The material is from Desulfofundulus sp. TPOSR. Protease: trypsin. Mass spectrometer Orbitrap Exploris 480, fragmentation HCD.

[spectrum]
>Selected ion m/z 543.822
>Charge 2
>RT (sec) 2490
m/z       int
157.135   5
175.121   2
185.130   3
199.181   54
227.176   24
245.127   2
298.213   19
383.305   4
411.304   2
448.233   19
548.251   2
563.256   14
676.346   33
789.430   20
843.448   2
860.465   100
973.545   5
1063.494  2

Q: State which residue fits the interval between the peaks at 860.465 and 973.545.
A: The distance between the peaks is 113.080, which fits the residue mass of leucine or isoleucine (L/I), 113.084.

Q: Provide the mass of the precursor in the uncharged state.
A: Evaluating 2 × (m/z − 1.00728) gives 1085.629 Da.

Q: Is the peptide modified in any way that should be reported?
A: No.

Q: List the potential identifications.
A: {"LIAILDWSR": "almost certain"}

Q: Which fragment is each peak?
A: 175.121: y1 +R, 448.233: y3 +WS, 563.256: y4 +D, 676.346: y5 +L, 789.430: y6 +I, 860.465: y7 +A, 973.545: y8 +I, 227.176: b2 +LI, 298.213: b3 +A, 411.304: b4 +I, 245.127: y2-NH3, 843.448: y7-NH3, 199.181: a2, 383.305: a4, 157.135: int. IA-CO, 185.130: int. IA

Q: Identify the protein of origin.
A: CoA-binding protein (GFC01_05605, A0A6N7IP32, Desulfofundulus thermobenzoicus), residues 166 to 174 (not unique: other genes encoding it, 1).

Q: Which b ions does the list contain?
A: b2, b3 and b4.

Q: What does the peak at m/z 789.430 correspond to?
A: The peak at m/z 789.430 is assigned to y6, which represents the last 6 residues (ILDWSR), charge 1+.